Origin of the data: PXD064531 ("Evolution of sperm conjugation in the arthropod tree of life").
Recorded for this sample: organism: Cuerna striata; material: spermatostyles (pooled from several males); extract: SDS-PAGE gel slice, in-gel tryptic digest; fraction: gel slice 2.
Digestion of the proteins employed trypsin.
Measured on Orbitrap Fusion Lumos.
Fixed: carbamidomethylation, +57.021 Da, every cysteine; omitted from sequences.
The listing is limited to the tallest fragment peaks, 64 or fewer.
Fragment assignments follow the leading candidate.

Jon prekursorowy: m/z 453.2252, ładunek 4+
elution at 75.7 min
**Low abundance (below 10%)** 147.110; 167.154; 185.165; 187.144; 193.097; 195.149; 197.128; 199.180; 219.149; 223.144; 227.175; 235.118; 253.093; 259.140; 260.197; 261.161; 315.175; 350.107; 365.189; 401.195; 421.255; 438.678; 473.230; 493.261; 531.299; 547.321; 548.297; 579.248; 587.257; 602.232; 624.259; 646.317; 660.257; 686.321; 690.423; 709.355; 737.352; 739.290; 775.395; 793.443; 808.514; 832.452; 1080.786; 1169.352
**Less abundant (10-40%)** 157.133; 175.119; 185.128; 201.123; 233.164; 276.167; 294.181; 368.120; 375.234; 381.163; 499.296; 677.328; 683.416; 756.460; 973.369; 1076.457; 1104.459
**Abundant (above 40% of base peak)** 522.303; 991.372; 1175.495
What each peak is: y1 +R = 175.119; y2 +T = 276.167; y3 +V = 375.234; y4 +F = 522.303; b3 +DDH = 368.120; b5 +PH = 602.232; b6 +H = 739.290; b7++ +H = 438.678; b8 +D = 991.372; b9 +L = 1104.459; b10 +A = 1175.495; y2-NH3 = 259.140; b3-H2O = 350.107; b8-H2O = 973.369; b10-H2O++ = 579.248; int(LA-CO) = 157.133; int(LA) = 185.128; int(VT) = 201.123; int(IF-CO) = 233.164; int(HP) = 235.118; int(DH) = 253.093; int(IF) = 261.161; int(PHHHD) = 624.259; int(PHHHDL) = 737.352
Candidates, best first:
* DDHPHHHDLAIFVTR (confidence 0.99)
Modified residues: none | Formula: C80H116N26O23 | Matched intensity: 63% | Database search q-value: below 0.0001 | Neutral mass: 1808.872 Da | Order not fixed by the main ion series: D1-H3, P4-H5